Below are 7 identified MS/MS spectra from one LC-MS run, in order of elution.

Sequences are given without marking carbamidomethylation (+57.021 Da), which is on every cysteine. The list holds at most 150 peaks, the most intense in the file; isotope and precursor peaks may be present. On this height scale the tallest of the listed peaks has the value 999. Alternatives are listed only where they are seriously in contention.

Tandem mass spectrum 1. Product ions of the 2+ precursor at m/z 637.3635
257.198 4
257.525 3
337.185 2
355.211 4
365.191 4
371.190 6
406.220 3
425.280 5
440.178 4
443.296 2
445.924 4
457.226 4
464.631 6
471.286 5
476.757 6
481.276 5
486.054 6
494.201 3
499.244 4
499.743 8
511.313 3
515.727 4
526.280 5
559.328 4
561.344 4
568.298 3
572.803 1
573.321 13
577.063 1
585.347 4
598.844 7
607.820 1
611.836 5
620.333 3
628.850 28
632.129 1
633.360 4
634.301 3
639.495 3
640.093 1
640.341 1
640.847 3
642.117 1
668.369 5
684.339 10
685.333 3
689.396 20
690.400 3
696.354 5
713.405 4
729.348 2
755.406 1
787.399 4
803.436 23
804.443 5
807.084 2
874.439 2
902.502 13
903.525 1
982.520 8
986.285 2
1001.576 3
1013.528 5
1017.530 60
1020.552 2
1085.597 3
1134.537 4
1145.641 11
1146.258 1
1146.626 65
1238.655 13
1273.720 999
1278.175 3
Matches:
  KKDVNGAISSVR 90%
Modifications: none | Cleavages seen: 6 of 11
Annotated peaks: 257.20 -> b2, 443.30 -> a4, 471.29 -> b4, 561.34 -> y5, 573.32 -> y11^2, 585.35 -> b5, 628.85 -> p-NH3^2, 689.40 -> y7, 690.40 -> y7 iso1, 713.41 -> b7, 803.44 -> y8, 804.44 -> y8 iso1, 902.50 -> y9, 982.52 -> b10-H2O, 1017.53 -> y10, 1145.64 -> y11, 1273.72 -> p

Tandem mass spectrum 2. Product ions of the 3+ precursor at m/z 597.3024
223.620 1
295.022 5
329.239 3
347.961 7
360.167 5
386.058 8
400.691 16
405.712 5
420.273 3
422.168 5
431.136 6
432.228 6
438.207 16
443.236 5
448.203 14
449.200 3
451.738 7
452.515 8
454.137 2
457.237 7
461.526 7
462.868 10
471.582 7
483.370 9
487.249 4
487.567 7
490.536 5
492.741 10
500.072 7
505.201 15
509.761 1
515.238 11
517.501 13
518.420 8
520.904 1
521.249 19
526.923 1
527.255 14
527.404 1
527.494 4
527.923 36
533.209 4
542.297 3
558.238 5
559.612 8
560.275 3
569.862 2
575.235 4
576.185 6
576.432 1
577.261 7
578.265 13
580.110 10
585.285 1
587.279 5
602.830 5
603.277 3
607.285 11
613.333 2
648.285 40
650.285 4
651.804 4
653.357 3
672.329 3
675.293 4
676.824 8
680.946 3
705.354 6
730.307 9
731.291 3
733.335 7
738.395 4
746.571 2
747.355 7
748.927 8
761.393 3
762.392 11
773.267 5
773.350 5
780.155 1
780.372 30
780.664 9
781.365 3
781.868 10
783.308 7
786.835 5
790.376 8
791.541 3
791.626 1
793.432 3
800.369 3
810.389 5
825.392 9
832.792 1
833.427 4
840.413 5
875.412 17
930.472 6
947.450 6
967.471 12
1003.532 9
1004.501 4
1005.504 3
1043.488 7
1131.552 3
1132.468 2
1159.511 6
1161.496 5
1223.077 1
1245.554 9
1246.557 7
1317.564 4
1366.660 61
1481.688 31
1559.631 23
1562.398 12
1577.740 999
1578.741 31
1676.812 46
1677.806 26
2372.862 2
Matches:
  IVPNFTDKNLAEDGEK 90%
Modifications: none | Cleavages seen: 6 of 15 | Species: Flavobacterium johnsoniae
Annotated peaks: 438.21 -> y8^2, 448.20 -> y4, 559.61 -> y15^3, 648.29 -> y6, 780.37 -> y14-H2O^2, 875.41 -> y8, 1366.66 -> y12, 1577.74 -> y14, 1578.74 -> y14 iso1, 1676.81 -> y15, 1677.81 -> y15 iso1

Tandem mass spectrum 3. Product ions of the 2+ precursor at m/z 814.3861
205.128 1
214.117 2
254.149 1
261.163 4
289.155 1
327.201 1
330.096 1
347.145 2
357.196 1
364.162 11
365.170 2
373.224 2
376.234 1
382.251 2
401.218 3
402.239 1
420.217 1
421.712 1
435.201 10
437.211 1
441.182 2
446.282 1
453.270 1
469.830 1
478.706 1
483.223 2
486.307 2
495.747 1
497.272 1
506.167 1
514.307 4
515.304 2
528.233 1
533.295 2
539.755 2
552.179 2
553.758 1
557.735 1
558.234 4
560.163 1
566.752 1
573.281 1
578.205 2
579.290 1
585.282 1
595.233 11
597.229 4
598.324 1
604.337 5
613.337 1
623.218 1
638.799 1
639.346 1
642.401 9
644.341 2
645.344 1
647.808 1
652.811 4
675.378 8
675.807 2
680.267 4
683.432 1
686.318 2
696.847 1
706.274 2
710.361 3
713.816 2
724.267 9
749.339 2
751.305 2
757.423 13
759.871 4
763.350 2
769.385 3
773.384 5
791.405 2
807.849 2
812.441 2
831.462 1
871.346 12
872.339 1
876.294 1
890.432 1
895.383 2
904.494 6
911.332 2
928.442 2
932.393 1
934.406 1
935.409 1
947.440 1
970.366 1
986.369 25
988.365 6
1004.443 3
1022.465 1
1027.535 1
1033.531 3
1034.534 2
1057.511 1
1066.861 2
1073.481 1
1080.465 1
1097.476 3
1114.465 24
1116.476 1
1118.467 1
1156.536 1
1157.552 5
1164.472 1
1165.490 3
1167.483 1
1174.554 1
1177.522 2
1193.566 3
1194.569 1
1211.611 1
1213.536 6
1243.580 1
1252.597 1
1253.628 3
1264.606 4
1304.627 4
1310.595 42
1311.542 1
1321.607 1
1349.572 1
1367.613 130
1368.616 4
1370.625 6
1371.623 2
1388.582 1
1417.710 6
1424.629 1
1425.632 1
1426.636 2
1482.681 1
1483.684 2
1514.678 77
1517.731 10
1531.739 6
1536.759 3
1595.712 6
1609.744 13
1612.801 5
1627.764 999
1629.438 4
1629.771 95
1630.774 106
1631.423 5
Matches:
  IFGPVKDFECACGK 99%
Modifications: only the fixed ones | Cleavages seen: 12 of 13 | Species: Flavobacterium johnsoniae
Annotated peaks: 254.15 -> internal GPV, 261.16 -> b2, 364.16 -> y3, 401.22 -> internal FGPV, 435.20 -> y4, 486.31 -> a5, 514.31 -> b5, 552.18 -> internal DFEC, 557.74 -> y9^2, 578.21 -> y5-NH3, 595.23 -> y5, 642.40 -> b6, 706.27 -> y6-H2O, 724.27 -> y6, 749.34 -> y13-NH3^2, 757.42 -> b7, 871.35 -> y7, 904.49 -> b8, 986.37 -> y8, 1033.53 -> b9, 1034.53 -> b9 iso1, 1114.47 -> y9, 1193.57 -> b10, 1194.57 -> b10 iso1, 1213.54 -> y10, 1264.61 -> b11, 1310.60 -> y11, 1367.61 -> y12, 1368.62 -> y12 iso1, 1424.63 -> b12, 1425.63 -> b12 iso1, 1514.68 -> y13, 1627.76 -> p

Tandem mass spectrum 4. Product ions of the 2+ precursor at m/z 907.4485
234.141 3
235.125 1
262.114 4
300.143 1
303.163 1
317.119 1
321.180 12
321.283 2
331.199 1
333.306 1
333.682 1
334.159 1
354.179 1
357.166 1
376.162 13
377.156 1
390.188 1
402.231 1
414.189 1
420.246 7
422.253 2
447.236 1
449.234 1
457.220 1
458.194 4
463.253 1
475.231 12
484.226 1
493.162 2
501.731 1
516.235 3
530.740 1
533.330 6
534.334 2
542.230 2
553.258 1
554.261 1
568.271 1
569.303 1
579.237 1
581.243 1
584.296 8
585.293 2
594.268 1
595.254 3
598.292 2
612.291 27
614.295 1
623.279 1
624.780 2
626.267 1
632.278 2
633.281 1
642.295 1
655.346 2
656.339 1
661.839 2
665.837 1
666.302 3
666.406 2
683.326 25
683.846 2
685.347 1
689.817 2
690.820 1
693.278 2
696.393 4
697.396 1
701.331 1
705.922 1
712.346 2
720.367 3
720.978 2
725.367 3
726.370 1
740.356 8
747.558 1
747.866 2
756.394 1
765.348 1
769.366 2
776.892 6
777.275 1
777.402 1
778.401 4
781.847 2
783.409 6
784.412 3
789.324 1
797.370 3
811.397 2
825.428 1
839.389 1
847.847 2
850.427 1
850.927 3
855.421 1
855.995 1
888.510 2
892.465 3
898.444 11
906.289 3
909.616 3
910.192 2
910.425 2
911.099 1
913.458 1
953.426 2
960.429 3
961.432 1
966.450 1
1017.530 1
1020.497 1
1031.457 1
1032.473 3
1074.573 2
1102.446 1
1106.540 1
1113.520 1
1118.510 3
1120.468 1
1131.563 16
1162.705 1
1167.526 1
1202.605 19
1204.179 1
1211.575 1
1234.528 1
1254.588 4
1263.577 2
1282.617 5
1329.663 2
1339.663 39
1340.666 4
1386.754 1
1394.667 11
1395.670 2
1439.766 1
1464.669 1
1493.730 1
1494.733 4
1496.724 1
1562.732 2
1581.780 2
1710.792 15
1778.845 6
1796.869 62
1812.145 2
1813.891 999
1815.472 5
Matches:
  NFNVHAGGYASYLVSSK 90%
Modifications: none | Cleavages seen: 15 of 16 | Species: Flavobacterium johnsoniae
Annotated peaks: 234.14 -> y2, 303.16 -> y3-H2O, 321.18 -> y3, 376.16 -> b3, 390.19 -> b8-H2O^2, 402.23 -> y4-H2O, 420.25 -> y4, 447.24 -> a4, 457.22 -> b4-H2O, 475.23 -> b4, 516.24 -> b10^2, 533.33 -> y5, 534.33 -> y5 iso1, 584.30 -> a5, 612.29 -> b5, 632.28 -> b12-H2O^2, 666.30 -> b6-NH3, 683.33 -> b6, 696.39 -> y6, 697.40 -> y6 iso1, 740.36 -> b7, 776.89 -> y15^2, 797.37 -> b8, 850.43 -> y16^2, 898.44 -> p-H2O^2, 960.43 -> b9, 961.43 -> b9 iso1, 1017.53 -> y9, 1031.46 -> b10, 1118.51 -> b11, 1131.56 -> y11, 1202.61 -> y12, 1339.66 -> y13, 1340.67 -> y13 iso1, 1394.67 -> b13, 1395.67 -> b13 iso1, 1493.73 -> b14, 1562.73 -> b15-H2O, 1813.89 -> p

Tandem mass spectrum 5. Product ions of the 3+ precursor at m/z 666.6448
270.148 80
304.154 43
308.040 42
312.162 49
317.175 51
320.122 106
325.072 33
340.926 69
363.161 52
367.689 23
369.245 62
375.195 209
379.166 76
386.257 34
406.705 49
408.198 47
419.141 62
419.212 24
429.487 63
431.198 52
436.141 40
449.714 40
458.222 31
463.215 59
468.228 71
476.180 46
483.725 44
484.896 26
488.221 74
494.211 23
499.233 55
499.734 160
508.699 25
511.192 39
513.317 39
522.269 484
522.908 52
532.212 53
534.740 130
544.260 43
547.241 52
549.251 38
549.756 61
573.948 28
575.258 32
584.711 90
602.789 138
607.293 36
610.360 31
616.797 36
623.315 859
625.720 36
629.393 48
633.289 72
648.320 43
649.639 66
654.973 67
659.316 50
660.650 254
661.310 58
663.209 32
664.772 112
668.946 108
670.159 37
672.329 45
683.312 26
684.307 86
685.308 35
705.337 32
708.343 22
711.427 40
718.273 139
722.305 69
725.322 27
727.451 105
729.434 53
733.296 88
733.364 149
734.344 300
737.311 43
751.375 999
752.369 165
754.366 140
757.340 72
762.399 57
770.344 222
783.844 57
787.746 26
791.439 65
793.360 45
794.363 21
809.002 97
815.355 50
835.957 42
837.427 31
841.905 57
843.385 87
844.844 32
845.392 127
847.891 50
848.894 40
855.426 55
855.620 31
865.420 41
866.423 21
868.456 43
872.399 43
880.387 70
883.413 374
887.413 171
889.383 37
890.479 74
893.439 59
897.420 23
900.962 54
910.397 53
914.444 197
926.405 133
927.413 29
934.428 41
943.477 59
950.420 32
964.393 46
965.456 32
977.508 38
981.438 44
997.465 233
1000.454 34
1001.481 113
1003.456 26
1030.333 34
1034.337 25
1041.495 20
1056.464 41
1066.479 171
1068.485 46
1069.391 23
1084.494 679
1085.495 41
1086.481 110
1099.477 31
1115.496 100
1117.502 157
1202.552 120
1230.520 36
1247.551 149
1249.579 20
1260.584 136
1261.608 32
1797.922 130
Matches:
  KYDFESINSYQTFAER 99%
Modifications: none | Cleavages seen: 10 of 15
Annotated peaks: 312.16 -> y5^2, 375.20 -> y3, 499.23 -> b8^2, 522.27 -> y4, 549.25 -> y9-H2O^2, 549.76 -> y9-NH3^2, 623.32 -> y5, 660.65 -> p-H2O^3, 683.31 -> b5, 733.36 -> y6-H2O, 734.34 -> y6-NH3, 751.38 -> y6, 770.34 -> b6, 847.89 -> b14^2, 855.43 -> a7, 865.42 -> b7-H2O, 866.42 -> b7-H2O iso1, 883.41 -> b7, 897.42 -> y7-NH3, 914.44 -> y7, 926.41 -> y15-H2O^2, 997.47 -> b8, 1001.48 -> y8, 1066.48 -> b9-H2O, 1084.49 -> b9, 1085.50 -> b9 iso1, 1115.50 -> y9, 1230.52 -> b10-NH3, 1247.55 -> b10

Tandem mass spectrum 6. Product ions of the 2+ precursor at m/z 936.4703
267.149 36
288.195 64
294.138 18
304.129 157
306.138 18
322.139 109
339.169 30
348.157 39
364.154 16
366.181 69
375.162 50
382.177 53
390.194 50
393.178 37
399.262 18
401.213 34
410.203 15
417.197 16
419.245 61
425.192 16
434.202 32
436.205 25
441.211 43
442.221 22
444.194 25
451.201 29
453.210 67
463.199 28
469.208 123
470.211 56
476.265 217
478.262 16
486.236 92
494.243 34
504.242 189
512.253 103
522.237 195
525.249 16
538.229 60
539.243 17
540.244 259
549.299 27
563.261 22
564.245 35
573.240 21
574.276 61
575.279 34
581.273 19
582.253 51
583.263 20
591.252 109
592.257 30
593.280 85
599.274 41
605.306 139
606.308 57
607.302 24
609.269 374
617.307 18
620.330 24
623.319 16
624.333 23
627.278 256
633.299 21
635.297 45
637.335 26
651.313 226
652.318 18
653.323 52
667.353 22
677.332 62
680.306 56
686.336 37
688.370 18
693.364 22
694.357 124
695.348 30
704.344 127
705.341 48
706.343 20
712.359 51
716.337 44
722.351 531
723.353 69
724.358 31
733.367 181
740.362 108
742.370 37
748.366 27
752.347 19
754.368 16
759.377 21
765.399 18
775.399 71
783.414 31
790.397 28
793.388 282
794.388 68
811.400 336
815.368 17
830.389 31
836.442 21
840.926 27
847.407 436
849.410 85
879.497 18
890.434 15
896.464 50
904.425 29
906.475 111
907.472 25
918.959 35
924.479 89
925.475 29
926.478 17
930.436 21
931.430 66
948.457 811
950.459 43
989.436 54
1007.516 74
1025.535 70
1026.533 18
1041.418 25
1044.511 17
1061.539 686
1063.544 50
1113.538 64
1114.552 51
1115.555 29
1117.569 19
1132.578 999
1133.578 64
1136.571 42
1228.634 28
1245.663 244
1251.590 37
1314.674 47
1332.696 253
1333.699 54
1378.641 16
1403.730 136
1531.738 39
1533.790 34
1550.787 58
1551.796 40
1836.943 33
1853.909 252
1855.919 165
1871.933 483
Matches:
  SSFFASIALTNQEGMLR 99%
Modifications: none | Cleavages seen: 12 of 16
Annotated peaks: 304.13 -> b3-H2O, 322.14 -> b3, 366.18 -> internal FFA, 382.18 -> internal SFF, 399.26 -> internal IALT, 419.25 -> y3, 441.21 -> a4, 451.20 -> b4-H2O, 453.21 -> internal SFFA, 469.21 -> b4, 470.21 -> b4 iso1, 476.27 -> y4, 512.25 -> a5, 522.24 -> b5-H2O, 540.24 -> b5, 605.31 -> y5, 606.31 -> y5 iso1, 609.27 -> b6-H2O, 627.28 -> b6, 693.36 -> y13-H2O^2, 716.34 -> y6-NH3, 722.35 -> b7-H2O, 723.35 -> b7-H2O iso1, 724.36 -> b7-H2O iso2, 733.37 -> y6, 740.36 -> b7, 793.39 -> b8-H2O, 794.39 -> b8-H2O iso1, 811.40 -> b8, 830.39 -> y7-NH3, 840.93 -> y15-NH3^2, 847.41 -> y7, 906.48 -> b9-H2O, 907.47 -> b9-H2O iso1, 924.48 -> b9, 925.48 -> b9 iso1, 926.48 -> b9 iso2, 930.44 -> y8-H2O, 931.43 -> y8-NH3, 948.46 -> y8, 1007.52 -> b10-H2O, 1025.54 -> b10, 1026.53 -> b10 iso1, 1044.51 -> y9-NH3, 1061.54 -> y9, 1132.58 -> y10, 1133.58 -> y10 iso1, 1228.63 -> y11-NH3, 1245.66 -> y11, 1314.67 -> y12-H2O, 1332.70 -> y12, 1333.70 -> y12 iso1, 1403.73 -> y13, 1550.79 -> y14, 1551.80 -> y14 iso1, 1871.93 -> p

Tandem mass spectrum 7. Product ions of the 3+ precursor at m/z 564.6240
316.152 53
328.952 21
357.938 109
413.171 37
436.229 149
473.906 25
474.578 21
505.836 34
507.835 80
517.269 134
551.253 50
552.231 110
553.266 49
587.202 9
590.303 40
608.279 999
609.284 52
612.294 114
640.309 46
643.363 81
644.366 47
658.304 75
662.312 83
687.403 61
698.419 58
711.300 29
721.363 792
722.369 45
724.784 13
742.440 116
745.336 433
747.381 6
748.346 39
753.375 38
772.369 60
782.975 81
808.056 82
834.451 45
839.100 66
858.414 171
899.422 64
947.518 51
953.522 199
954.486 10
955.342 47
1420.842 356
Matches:
  NDVTSLDIILGDNFR 90%
Modifications: none | Cleavages seen: 6 of 14
Annotated peaks: 316.15 -> internal DVT, 413.17 -> b4-NH3, 436.23 -> y3, 551.25 -> y4, 608.28 -> y5, 609.28 -> y5 iso1, 612.29 -> b6-H2O, 721.36 -> y6, 722.37 -> y6 iso1, 745.34 -> b7, 834.45 -> y7, 858.41 -> b8, 947.52 -> y8, 954.49 -> b9-NH3

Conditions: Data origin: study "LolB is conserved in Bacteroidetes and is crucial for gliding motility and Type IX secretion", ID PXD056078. Species of origin: Flavobacterium johnsoniae. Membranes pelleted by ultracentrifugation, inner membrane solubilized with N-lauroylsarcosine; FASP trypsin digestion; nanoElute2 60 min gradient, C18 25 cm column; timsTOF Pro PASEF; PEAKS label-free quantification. Enzyme: trypsin. The measurements were made on timsTOF Pro.